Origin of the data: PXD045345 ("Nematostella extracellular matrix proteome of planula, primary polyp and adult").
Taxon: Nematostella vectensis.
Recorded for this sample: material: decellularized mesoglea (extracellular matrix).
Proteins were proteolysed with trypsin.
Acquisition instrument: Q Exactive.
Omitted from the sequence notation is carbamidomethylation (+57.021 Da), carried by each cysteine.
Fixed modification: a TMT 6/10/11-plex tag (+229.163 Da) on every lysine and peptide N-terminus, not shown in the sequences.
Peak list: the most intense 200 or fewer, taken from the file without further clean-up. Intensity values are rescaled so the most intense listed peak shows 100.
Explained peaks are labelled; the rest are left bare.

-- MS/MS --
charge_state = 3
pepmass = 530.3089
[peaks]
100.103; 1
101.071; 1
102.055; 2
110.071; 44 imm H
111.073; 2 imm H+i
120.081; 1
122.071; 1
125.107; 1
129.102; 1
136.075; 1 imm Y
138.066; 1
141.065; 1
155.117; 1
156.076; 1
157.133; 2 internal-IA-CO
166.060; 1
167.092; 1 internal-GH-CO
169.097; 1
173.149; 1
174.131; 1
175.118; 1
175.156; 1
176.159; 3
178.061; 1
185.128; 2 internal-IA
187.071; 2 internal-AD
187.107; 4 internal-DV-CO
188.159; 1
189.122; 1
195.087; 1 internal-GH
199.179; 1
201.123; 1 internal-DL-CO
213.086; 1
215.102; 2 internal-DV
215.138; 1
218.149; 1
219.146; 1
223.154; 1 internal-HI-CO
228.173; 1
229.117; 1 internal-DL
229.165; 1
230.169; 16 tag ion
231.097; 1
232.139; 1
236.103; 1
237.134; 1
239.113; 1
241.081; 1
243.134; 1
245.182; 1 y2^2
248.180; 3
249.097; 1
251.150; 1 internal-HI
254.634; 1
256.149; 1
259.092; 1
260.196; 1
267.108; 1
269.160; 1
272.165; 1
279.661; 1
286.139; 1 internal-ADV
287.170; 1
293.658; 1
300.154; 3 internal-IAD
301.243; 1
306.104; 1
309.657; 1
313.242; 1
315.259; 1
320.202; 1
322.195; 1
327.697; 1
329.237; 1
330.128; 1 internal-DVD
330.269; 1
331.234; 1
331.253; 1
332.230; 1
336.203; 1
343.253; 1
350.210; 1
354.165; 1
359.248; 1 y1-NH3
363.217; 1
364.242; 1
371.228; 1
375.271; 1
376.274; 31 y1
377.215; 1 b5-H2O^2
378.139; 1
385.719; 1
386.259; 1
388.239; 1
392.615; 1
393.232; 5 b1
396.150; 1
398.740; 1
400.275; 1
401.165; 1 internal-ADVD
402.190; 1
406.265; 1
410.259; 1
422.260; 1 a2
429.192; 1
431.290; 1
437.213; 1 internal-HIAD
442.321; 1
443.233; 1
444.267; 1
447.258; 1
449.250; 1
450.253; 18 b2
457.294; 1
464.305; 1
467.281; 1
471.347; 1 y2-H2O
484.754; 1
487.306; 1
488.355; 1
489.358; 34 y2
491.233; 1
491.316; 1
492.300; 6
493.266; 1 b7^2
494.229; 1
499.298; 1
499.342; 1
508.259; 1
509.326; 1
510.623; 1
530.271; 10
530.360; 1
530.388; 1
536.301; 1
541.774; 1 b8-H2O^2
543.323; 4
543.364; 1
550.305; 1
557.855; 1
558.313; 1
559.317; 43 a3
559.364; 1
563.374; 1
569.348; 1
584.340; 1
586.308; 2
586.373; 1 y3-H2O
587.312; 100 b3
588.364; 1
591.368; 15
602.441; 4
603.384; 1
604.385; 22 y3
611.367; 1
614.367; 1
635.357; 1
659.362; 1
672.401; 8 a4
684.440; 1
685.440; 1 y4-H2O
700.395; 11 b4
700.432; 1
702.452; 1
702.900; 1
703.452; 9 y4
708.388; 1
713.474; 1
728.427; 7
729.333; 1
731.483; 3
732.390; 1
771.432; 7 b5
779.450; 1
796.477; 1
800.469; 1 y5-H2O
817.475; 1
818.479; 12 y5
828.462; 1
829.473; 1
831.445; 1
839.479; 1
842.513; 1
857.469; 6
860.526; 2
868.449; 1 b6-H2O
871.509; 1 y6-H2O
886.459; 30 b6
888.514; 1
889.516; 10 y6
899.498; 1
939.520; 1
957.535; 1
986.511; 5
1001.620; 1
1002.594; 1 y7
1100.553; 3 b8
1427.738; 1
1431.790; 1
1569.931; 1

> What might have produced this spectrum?
YGHIADVDLK
ID confidence: 99%
Alternatives: none close

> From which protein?
RRM domain-containing protein (NEMVEDRAFT_v1g202761, A7RVI6), residues 32 to 41.

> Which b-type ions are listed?
b1, b2, b3, b4, b5, b6, b7 and b8.

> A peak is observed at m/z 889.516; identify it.
The annotation at m/z 889.516 is y6, which stands for the last 6 residues (ADVDLK), charge 1+.